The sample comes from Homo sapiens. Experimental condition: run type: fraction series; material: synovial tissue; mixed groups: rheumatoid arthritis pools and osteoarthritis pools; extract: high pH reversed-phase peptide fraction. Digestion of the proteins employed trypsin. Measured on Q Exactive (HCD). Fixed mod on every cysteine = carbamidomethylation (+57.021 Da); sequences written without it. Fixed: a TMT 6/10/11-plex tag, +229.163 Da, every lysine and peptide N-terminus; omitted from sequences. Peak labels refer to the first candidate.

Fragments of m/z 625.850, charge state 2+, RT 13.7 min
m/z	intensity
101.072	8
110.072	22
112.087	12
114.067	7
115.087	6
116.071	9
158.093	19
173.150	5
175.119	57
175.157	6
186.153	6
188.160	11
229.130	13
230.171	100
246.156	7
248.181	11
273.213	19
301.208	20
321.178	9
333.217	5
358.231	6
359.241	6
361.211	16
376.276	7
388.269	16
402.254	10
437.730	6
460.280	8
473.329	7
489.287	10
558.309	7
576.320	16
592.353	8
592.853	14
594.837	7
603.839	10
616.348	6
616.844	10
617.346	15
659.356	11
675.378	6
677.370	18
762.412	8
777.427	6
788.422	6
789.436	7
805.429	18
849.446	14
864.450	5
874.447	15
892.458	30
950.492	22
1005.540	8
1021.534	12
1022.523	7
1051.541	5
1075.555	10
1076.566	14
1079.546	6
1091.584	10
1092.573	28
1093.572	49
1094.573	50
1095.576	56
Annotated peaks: 175.119 (y1 +R), 246.156 (y2 +A), 359.241 (y3 +L), 675.378 (y6 +TQS), 762.412 (y7 +S), 849.446 (y8 +S), 950.492 (y9 +T), 301.208 (b1 +A), 402.254 (b2 +T), 489.287 (b3 +S), 576.320 (b4 +S), 677.370 (b5 +T), 805.429 (b6 +Q), 892.458 (b7 +S), 1005.540 (b8 +L), 158.093 (y1-NH3), 229.130 (y2-NH3), 558.309 (b4-H2O), 659.356 (b5-H2O), 874.447 (b7-H2O), 273.213 (a1), 777.427 (a6), 616.844 (precursor-H2O^2+), 101.072 (imm Q), 112.087 (imm R-NH3), 230.171 (tag ion), 617.346 (precursor-H2O^2+ isotope)
What it could be: {"ATSSTQSLAR": "very strong, 99%"}
PTMs: only the fixed ones | Theoretical neutral mass: 1249.6829 Da | Bonds covered: 9 of 9 | From protein: Nuclear mitotic apparatus protein 1 (NUMA1, Q14980) | Residues: 1850-1859 | Order not shown by the fragments: none